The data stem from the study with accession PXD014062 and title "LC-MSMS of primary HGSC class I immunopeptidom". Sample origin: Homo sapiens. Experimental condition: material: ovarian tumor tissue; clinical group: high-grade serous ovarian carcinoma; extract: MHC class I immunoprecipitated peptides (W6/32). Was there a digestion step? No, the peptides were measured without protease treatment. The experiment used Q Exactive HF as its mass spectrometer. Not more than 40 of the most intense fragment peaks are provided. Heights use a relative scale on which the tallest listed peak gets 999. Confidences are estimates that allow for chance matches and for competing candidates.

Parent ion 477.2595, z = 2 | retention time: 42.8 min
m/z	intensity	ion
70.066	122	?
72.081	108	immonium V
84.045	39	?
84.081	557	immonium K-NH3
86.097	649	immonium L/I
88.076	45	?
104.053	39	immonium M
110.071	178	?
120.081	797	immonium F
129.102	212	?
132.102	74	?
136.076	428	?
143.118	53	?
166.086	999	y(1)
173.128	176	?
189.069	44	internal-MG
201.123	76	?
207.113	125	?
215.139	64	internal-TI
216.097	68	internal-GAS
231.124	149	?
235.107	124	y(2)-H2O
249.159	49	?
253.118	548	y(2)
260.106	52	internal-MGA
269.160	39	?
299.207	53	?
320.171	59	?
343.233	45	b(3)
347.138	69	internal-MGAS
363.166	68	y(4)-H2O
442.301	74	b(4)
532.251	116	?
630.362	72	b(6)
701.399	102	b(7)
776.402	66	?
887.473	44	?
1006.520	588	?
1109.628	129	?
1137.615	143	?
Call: KTIVMGASF (secure)
Molecular formula: C43H72N10O12S | Theoretical neutral mass: 952.5052 Da | Matched intensity: 60% | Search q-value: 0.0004 | Source protein: Transaldolase (TALDO1, P37837) | Organism: Homo sapiens | Residues the ladder does not order: K1-I3, M5-G6